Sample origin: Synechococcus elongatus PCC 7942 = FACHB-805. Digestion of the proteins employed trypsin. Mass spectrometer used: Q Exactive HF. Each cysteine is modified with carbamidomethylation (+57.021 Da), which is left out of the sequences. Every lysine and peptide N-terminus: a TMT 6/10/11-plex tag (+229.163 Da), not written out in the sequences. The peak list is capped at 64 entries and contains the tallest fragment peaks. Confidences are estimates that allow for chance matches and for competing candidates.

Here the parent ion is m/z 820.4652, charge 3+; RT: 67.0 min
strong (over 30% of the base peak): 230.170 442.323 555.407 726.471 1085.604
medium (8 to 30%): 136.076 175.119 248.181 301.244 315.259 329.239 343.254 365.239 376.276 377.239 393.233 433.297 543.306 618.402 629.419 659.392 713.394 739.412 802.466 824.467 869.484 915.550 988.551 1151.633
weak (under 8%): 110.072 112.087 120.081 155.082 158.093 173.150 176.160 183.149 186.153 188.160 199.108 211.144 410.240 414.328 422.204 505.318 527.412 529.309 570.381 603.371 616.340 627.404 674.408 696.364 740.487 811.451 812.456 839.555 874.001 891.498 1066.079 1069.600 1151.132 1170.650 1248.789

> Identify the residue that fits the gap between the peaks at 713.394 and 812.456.
Here the gap is 99.062, a match for valine (V) with its residue mass of 99.068.

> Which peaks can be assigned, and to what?
* 175.119 = y(1) +R
* 529.309 = y(5)
* 616.340 = y(6) +S
* 713.394 = y(7) +P
* 812.456 = y(8) +V
* 869.484 = y(9) +G
* 1069.600 = y(11) +SL
* 1170.650 = y(12) +T
* 1066.079 = y(20)(2+)
* 329.239 = b(1) +V
* 442.323 = b(2) +L
* 570.381 = b(3) +Q
* 627.404 = b(4) +G
* 740.487 = b(5) +L
* 739.412 = b(11)(2+)
* 824.467 = b(13)(2+) +LG
* 874.001 = b(14)(2+) +V
* 158.093 = y(1)-17
* 696.364 = y(7)-17
* 301.244 = a(1)
* 414.328 = a(2)
* 112.087 = immonium R-17
* 136.076 = immonium Y
* 230.170 = intact tag

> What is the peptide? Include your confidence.
VLQGLRETYTSLGVPSGPTVR (high, 99%)
Likely interfering peptide: YPLAQLPPVGK, 2+, precursor 821.01. Ions: y(1) 376.276, y(2) 433.297, b(3) 603.371, y(4) 629.419, b(4) 674.408, y(5) 726.471, b(5) 802.466, y(6) 839.555, b(6) 915.550, y(10) 1248.789